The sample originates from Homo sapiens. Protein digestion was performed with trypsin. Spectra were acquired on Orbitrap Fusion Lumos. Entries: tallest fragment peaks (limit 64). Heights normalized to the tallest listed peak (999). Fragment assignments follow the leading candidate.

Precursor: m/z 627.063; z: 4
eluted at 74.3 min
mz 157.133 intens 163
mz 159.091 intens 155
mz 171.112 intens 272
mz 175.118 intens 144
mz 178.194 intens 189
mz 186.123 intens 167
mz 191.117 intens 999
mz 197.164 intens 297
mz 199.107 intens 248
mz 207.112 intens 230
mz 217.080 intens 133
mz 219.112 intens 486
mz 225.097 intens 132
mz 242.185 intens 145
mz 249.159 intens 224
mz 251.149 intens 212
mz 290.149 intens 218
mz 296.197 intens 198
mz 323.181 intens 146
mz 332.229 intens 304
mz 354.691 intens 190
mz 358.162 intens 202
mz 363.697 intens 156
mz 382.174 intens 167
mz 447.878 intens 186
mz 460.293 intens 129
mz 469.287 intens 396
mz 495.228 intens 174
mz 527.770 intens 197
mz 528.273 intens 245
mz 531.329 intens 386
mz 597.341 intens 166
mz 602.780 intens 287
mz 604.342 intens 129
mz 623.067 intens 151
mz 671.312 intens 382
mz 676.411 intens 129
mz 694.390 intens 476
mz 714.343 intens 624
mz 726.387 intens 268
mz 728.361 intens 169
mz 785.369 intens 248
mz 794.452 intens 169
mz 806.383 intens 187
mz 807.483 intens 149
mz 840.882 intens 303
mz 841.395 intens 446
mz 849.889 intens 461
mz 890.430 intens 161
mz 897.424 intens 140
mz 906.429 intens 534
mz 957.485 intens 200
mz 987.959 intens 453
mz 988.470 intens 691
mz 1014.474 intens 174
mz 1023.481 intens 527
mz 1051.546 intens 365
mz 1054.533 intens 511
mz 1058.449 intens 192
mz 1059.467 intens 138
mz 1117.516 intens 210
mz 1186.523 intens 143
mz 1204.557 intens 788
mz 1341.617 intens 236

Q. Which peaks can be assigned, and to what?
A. 186.123 [int(GK)], 191.117 [int(AF-CO)], 217.080 [int(SE)], 219.112 [int(AF)], 225.097 [int(HS)], 242.185 [b2], 251.149 [int(LH)], 290.149 [int(AFA)], 296.197 [b3-NH3], 323.181 [int(HGK)], 332.229 [y3], 354.691 [y6-H2O^2], 358.162 [int(LED)], 363.697 [y6^2], 382.174 [int(FAY)], 447.878 [y11^3], 460.293 [b4], 469.287 [y4], 531.329 [b5], 597.341 [y5], 602.780 [y10^2], 671.312 [y11^2], 694.390 [b6], 726.387 [y6], 785.369 [y13^2], 807.483 [b7], 840.882 [y14-H2O^2], 849.889 [y14^2], 890.430 [b15^2], 897.424 [y15-H2O^2], 906.429 [y15^2], 987.959 [y16^2], 988.470 [y8], 1014.474 [y17-H2O^2], 1023.481 [y17^2], 1051.546 [b9], 1117.516 [y9], 1204.557 [y10], 1341.617 [y11]

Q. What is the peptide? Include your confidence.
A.
  KLAFAYLEDLHSEFDEQHGKK	0.99

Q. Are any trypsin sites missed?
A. Missed cleavages: 2; C-terminal to K1 and K20.

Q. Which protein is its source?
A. Vesicle-trafficking protein SEC22b (SEC22B, O75396), residues 82 to 102.

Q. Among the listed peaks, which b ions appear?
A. b2, b4, b5, b6, b7, b9 and b15.

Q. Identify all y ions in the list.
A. y3, y4, y5, y6, y8, y9, y10, y11, y13, y14, y15, y16 and y17.